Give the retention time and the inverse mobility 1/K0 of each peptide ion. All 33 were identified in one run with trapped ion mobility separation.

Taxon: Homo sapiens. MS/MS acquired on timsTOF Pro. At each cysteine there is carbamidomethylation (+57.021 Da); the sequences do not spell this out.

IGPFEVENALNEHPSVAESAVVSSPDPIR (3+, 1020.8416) RT 78.8 min; 1/K0 = 1.028
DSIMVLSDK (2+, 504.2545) RT 48.4 min; 1/K0 = 0.849
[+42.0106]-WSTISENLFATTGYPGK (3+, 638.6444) RT 61.8 min; 1/K0 = 0.857
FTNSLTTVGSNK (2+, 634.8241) RT 35.1 min; 1/K0 = 0.930
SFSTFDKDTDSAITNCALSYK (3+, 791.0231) RT 61.6 min; 1/K0 = 0.917
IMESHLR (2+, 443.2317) RT 17.3 min; 1/K0 = 0.809
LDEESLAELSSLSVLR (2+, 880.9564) RT 90.4 min; 1/K0 = 1.101
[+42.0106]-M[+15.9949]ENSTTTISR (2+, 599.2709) RT 27.6 min; 1/K0 = 0.902
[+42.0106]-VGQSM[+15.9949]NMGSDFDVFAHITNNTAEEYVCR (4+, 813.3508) RT 71.7 min; 1/K0 = 1.014
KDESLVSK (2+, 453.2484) RT 3.2 min; 1/K0 = 0.787
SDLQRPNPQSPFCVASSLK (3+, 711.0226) RT 56.3 min; 1/K0 = 0.882
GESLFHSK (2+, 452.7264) RT 16.6 min; 1/K0 = 0.800
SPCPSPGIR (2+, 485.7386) RT 23.2 min; 1/K0 = 0.812
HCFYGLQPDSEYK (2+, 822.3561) RT 42.6 min; 1/K0 = 1.027
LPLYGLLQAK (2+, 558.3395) RT 71.1 min; 1/K0 = 0.894
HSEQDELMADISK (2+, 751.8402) RT 44.3 min; 1/K0 = 0.994
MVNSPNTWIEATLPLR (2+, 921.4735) RT 85.2 min; 1/K0 = 1.113
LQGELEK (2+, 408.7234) RT 18.0 min; 1/K0 = 0.776
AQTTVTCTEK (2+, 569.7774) RT 12.2 min; 1/K0 = 0.865
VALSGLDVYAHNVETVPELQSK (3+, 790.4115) RT 72.5 min; 1/K0 = 0.945
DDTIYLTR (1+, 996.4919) RT 42.0 min; 1/K0 = 1.135
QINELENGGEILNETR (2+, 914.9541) RT 56.7 min; 1/K0 = 1.092
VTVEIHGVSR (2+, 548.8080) RT 31.3 min; 1/K0 = 0.886
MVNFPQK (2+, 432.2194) RT 31.7 min; 1/K0 = 0.781
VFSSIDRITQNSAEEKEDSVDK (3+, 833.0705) RT 33.3 min; 1/K0 = 0.962
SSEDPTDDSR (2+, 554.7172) RT 9.8 min; 1/K0 = 0.842
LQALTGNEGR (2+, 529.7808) RT 25.7 min; 1/K0 = 0.855
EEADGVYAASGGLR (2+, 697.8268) RT 40.0 min; 1/K0 = 0.962
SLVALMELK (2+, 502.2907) RT 70.8 min; 1/K0 = 0.854
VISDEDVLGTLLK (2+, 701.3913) RT 82.4 min; 1/K0 = 0.975
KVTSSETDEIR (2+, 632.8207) RT 17.2 min; 1/K0 = 0.947
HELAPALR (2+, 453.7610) RT 25.2 min; 1/K0 = 0.840
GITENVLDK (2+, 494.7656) RT 38.0 min; 1/K0 = 0.842